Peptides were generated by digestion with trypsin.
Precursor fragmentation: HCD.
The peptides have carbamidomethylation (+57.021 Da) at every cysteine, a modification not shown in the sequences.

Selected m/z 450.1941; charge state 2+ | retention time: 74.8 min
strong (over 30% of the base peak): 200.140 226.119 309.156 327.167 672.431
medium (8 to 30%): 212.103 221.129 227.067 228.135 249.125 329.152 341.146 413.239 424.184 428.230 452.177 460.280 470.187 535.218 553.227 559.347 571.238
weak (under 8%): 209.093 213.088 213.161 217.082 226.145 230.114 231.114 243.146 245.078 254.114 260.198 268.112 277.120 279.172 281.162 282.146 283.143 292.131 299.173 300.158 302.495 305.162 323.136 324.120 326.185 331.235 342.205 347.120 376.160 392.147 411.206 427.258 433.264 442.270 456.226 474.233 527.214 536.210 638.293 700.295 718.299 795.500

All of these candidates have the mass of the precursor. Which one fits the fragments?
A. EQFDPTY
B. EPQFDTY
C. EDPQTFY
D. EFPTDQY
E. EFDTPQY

C = EDPQTFY. Looking at matched b and y ions, we get 1 for A, 1 for B, 5 for C, 2 for D and 3 for E.

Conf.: 90%
Fragment assignments:
ion	m/z
y_2	329.152
b_2	245.078
b_4	470.187
b_5	571.238
b_6	718.299
y_5-NH3	638.293
b_2-H2O	227.067
b_3-H2O	324.120
b_4-H2O	452.177
b_5-H2O	553.227
b_6-H2O	700.295
a_2	217.082